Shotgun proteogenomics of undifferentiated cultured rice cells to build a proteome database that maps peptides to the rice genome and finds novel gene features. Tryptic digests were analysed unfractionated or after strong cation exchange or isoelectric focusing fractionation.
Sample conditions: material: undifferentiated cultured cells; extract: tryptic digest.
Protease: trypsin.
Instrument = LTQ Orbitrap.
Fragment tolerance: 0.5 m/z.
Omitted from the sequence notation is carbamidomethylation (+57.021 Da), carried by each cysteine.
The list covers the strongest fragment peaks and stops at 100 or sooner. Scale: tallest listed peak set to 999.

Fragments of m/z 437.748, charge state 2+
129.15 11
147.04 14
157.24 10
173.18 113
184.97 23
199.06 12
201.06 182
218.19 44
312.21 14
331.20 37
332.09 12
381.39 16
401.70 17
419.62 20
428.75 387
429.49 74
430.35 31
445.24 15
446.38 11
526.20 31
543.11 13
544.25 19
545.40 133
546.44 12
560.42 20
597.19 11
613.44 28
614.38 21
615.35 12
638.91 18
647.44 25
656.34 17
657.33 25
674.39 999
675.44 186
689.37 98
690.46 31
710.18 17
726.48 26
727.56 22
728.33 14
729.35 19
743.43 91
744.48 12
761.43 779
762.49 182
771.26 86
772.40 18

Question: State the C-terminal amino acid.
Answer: It is lysine (K).

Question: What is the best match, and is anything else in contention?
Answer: ISEDVLAK
Confidence: 99%

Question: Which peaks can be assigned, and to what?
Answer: a2 = 173.18, b2 = 201.06, y2 = 218.19, y3 = 331.20, precursor-H2O++ = 428.75, b5-H2O = 526.20, y5 = 545.40, y5 13C = 546.44, y6 = 674.39, y6 13C = 675.44, y7-H2O = 743.43, y7 = 761.43, y7 13C = 762.49

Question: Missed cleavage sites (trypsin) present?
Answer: No, none.

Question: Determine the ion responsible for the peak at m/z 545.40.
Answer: m/z 545.40 is y5: the last 5 residues (DVLAK), charge 1+.

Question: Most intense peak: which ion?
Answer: The ion observed at m/z 674.39 is y6. It represents the last 6 residues (EDVLAK), charge 1+.

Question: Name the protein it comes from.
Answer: Acetyl-CoA carboxylase 2 (ACC2, B9FK36), residues 2216 to 2223 (not unique: other genes encoding it, 1).